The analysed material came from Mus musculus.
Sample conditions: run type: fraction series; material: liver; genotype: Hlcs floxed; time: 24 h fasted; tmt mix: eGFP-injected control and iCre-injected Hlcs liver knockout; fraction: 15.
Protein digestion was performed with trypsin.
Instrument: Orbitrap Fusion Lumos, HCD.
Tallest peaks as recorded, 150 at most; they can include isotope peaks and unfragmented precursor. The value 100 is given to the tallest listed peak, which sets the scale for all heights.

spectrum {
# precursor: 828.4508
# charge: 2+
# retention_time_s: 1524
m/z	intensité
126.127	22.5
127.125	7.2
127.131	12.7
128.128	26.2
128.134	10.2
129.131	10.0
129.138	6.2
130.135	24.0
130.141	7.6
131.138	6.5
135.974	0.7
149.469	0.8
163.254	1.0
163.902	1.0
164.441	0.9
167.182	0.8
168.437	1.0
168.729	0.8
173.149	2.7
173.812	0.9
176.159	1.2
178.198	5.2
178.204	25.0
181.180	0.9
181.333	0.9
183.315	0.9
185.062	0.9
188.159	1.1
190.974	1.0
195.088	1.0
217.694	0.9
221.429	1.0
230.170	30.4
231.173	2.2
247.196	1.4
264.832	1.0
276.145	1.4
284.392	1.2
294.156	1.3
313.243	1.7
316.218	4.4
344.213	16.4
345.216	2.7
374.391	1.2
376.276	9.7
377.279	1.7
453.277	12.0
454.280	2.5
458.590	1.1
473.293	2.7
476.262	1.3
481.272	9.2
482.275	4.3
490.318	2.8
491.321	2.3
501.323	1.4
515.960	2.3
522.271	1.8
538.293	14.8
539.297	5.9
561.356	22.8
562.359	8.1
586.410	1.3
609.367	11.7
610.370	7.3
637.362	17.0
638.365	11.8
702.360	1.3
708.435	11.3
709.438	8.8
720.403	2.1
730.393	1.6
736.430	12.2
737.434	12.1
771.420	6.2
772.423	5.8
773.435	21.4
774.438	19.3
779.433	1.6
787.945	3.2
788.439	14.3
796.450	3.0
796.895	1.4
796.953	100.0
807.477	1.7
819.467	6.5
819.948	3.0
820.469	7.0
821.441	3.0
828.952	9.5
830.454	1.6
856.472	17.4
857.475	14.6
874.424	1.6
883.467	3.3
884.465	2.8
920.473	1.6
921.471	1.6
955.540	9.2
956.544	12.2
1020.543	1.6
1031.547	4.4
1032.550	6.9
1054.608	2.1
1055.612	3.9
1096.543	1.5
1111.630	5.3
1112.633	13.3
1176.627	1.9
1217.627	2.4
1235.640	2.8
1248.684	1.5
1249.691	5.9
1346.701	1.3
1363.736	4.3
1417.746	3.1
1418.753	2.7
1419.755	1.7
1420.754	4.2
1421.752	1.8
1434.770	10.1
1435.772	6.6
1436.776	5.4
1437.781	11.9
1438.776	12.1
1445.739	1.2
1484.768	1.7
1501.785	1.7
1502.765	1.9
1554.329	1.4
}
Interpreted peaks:
y1: 376.276
y2: 490.318
y3: 561.356
y5: 773.435
y6: 920.473
b1: 344.213
b2: 481.272
b3: 538.293
b4: 637.362
b5: 736.430
b6: 883.467
y2-NH3: 473.293
y6-CH4SO: 856.472
y7-CH4SO: 955.540
y8-CH4SO: 1054.608
y9-CH4SO: 1111.630
y10-CH4SO: 1248.684
b6-CH4SO: 819.467
b8-CH4SO: 1031.547
a1: 316.218
a2: 453.277
a4: 609.367
a5: 708.435
parent-CH4SO 2+: 796.450
HGV internal: 294.156
whole tag: 230.170
reporter ion: 126.127
reporter ion: 127.125
reporter ion: 127.131
reporter ion: 128.128
reporter ion: 128.134
reporter ion: 129.131
reporter ion: 129.138
reporter ion: 130.135
reporter ion: 130.141
reporter ion: 131.138
whole tag isotope: 231.173
b1 isotope: 345.216
y1 isotope: 377.279
a2 isotope: 454.280
b2 isotope: 482.275
b3 isotope: 539.297
y3 isotope: 562.359
a4 isotope: 610.370
b4 isotope: 638.365
a5 isotope: 709.438
y5 isotope: 774.438
y6-CH4SO isotope: 857.475
b6 isotope: 884.465
y6 isotope: 921.471
Top candidate: [+229.1629]-NHGVVM[+15.9949]PDANK[+229.1629]
Confidence: high, 99%
Mods: a TMT 6/10/11-plex tag on the N-terminus, oxidation on M6 and a TMT 6/10/11-plex tag on K11; Molecular formula: C65[13C]8H120N18[15N]2O21S; Calculated mass: 1654.8867 Da; Precursor mass error: +0.2 ppm; Intensity explained: 56%; Cleavages seen: 9 of 10; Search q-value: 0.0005; Protein's organism: Mus musculus